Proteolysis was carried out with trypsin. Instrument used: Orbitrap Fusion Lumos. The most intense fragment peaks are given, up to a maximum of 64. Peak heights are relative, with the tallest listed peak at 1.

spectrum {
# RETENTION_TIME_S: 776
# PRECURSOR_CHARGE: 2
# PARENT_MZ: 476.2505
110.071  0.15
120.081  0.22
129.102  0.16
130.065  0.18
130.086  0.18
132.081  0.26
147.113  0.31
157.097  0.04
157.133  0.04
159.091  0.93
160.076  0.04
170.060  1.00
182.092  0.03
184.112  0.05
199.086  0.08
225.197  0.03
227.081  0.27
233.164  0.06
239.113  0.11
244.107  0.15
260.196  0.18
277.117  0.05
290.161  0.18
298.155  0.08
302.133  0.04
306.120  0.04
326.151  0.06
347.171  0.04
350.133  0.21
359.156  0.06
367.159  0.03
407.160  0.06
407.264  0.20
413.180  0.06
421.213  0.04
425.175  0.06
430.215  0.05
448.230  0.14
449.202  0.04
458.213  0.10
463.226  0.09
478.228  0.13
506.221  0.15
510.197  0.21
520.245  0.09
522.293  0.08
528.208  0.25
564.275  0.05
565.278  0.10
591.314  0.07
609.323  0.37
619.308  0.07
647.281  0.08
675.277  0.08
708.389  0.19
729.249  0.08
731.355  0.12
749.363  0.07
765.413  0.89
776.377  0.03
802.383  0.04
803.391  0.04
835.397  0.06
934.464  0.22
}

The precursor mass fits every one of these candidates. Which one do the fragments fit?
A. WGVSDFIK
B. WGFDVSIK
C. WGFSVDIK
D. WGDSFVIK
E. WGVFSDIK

Option: A; peptide: WGVSDFIK. Looking at matched b and y ions, we get 8 for A, 5 for B, 5 for C, 5 for D and 6 for E.

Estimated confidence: 99%
Assigned peaks: imm(F) 120.081; y1-H2O 129.102; y1-NH3 130.086; y1 147.113; imm(W) 159.091; b2 244.107; y2 260.196; int(VSD) 302.133; int(SDF) 350.133; int(GVSD) 359.156; y3 407.264; int(VSDF) 449.202; y4 522.293; y5-H2O 591.314; y5 609.323; y6 708.389; y7 765.413